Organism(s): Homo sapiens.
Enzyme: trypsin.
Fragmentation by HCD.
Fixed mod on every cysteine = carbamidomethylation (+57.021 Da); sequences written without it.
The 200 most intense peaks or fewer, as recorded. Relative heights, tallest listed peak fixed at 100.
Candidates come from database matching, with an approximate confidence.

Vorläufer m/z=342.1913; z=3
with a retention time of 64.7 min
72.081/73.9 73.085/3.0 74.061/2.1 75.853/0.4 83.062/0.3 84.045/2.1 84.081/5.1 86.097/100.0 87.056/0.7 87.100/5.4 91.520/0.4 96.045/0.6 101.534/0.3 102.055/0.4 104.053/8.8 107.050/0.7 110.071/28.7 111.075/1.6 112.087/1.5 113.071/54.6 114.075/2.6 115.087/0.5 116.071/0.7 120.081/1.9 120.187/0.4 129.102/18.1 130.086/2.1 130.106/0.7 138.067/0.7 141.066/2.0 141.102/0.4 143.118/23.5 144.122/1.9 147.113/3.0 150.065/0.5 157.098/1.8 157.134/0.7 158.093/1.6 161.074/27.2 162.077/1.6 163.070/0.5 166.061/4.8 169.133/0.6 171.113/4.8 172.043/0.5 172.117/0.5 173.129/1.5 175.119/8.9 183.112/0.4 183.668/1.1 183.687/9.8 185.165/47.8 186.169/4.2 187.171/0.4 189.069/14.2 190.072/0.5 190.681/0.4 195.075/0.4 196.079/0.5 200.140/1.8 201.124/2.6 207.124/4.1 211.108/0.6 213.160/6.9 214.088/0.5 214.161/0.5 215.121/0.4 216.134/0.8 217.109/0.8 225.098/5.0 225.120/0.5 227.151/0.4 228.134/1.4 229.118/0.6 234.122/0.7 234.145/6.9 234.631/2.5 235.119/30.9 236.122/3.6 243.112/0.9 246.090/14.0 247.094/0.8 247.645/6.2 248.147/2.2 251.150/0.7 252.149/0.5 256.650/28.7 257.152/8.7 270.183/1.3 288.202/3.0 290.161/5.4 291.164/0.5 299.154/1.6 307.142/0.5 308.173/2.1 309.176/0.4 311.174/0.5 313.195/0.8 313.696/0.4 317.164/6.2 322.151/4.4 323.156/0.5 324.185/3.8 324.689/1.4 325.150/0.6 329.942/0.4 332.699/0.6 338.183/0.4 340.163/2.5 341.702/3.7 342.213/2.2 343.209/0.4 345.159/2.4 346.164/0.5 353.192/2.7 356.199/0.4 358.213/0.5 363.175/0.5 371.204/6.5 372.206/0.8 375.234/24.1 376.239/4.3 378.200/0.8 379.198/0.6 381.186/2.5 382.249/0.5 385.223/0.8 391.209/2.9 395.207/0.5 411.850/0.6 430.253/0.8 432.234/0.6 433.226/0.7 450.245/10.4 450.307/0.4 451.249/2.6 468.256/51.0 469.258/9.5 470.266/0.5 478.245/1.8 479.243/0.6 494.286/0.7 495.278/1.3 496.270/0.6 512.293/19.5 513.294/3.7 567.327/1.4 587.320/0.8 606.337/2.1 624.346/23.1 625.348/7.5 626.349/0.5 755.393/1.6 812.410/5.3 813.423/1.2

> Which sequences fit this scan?
VIGMGVPHSK 99%

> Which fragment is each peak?
72.08 imm(V)
73.09 imm(V) isotope
74.06 y(1)++
84.08 imm(K-NH3)
86.10 imm(L/I)
87.10 imm(L/I) isotope
104.05 imm(M)
110.07 imm(H)
111.08 imm(H) isotope
129.10 y(1)-H2O
130.09 y(1)-NH3
130.11 y(1)-H2O isotope
143.12 int IG-CO
144.12 int IG-CO isotope
147.11 y(1)
157.10 int GV
161.07 int GM-CO
162.08 int GM-CO isotope
171.11 int IG
172.12 int IG isotope
185.17 a(2)
186.17 a(2) isotope
187.17 a(2) 2nd isotope
189.07 int GM
190.07 int GM isotope
207.12 int PH-CO
213.16 b(2)
214.16 b(2) isotope
216.13 y(2)-H2O
225.10 int HS
234.15 y(2)
234.63 y(4)++
235.12 int PH
236.12 int PH isotope
246.09 int GMG
247.09 int GMG isotope
270.18 b(3)
322.15 int PHS
323.16 int PHS isotope
345.16 int GMGV
346.16 int GMGV isotope
353.19 y(3)-H2O
371.20 y(3)
372.21 y(3) isotope
378.20 y(7)++
391.21 int GVPH
450.25 y(4)-H2O
451.25 y(4)-H2O isotope
468.26 y(4)
469.26 y(4) isotope
567.33 y(5)
606.34 y(6)-H2O
624.35 y(6)
625.35 y(6) isotope
626.35 y(6) 2nd isotope
755.39 y(7)
812.41 y(8)

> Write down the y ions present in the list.
y1, y2, y3, y4, y5, y6, y7 and y8.

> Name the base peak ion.
Peak at m/z 86.097, assigned imm(L/I): the immonium ion of leucine or isoleucine.

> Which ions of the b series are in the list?
b2 and b3.

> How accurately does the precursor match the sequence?
Compared with the calculated m/z (342.1918), the error amounts to -1.4 ppm.